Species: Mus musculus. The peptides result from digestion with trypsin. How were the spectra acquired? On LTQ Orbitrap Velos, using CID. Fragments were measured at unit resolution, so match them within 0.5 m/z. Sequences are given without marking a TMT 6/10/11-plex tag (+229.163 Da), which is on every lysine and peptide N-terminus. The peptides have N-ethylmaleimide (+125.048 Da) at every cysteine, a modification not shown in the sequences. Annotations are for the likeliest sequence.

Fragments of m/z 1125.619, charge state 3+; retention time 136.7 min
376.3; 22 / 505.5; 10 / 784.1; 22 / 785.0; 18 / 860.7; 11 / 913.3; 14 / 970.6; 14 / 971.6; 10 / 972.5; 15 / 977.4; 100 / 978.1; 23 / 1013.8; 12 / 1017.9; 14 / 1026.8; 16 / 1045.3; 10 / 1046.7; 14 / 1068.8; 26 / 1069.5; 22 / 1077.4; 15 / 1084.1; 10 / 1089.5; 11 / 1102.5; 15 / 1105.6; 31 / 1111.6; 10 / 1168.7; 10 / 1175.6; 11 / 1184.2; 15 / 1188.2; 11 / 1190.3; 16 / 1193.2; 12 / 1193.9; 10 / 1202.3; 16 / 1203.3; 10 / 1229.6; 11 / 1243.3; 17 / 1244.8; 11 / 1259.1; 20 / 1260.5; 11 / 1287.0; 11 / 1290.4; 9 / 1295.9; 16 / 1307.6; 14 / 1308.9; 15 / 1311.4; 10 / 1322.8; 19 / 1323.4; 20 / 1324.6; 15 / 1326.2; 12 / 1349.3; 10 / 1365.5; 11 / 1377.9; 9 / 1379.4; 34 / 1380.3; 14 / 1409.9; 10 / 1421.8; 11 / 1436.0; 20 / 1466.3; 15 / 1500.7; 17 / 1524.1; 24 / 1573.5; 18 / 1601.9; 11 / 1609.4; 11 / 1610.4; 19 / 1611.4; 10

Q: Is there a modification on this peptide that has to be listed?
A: The answer is no.

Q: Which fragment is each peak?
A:
y1: 376.3
y2: 505.5
y6: 972.5
y16(2+): 1089.5
y22(2+): 1409.9
y23(2+): 1524.1
b7: 1111.6
b11(2+): 784.1
b13(2+): 913.3
b15(2+): 1026.8
b16(2+): 1077.4
b18(2+): 1202.3
b19(2+): 1259.1
b20(2+): 1322.8
b21(2+): 1379.4
b22(2+): 1436.0
b23(2+): 1500.7
b18-H2O(2+): 1193.2

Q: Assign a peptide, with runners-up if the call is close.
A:
  VCTQLLVSRPDEENITSYLQLIEK, probability 0.99

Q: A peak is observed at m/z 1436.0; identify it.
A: m/z 1436.0: b22(2+), the first 22 residues (VCTQLLVSRPDEENITSYLQLI), charge 2+.